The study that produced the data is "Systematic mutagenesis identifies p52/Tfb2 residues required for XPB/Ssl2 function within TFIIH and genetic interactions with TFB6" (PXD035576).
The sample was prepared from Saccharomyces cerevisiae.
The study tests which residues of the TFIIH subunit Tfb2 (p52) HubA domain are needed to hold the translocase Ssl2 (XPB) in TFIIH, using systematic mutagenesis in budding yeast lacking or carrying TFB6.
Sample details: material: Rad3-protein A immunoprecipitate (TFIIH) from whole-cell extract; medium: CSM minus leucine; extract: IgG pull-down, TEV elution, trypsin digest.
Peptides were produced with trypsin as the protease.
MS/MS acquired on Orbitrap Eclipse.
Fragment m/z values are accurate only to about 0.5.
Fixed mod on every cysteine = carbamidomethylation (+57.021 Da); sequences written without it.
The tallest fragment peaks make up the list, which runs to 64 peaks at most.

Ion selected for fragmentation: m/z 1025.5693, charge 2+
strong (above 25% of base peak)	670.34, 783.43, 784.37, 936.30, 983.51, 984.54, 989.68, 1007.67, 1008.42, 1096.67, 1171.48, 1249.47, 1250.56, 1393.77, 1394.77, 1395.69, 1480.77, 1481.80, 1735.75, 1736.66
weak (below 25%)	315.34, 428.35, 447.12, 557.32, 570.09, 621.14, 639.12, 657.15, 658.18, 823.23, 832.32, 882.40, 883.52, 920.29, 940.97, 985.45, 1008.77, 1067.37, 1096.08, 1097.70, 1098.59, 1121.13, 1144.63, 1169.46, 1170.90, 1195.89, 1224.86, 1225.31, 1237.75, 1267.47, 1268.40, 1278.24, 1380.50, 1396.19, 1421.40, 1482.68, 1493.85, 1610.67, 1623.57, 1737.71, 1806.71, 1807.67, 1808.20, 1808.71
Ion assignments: 428.35 is y4, 557.32 is y5, 670.34 is y6, 783.43 is y7, 882.40 is y8, 983.51 is y9, 1096.67 is y10, 1393.77 is y13, 1480.77 is y14, 570.09 is b5, 657.15 is b6, 1067.37 is b10, 1267.47 is b12, 1380.50 is b13, 1493.85 is b14, 1735.75 is b16, 639.12 is b6-H2O, 823.23 is b8-H2O, 936.30 is b9-H2O, 1249.47 is b12-H2O, 658.18 is b6 iso1, 784.37 is y7 iso1, 984.54 is y9 iso1, 1097.70 is y10 iso1, 1394.77 is y13 iso1, 1481.80 is y14 iso1, 1736.66 is b16 iso1
Ranking:
- (pyro)-QVTEESPSLLTVIIEIAPK (99%)
Mass error: -0.2 ppm
Protein: General transcription and DNA repair factor IIH subunit TFB4 (TFB4, Q12004)
Organism: Saccharomyces cerevisiae
Neutral mass: 2049.124 Da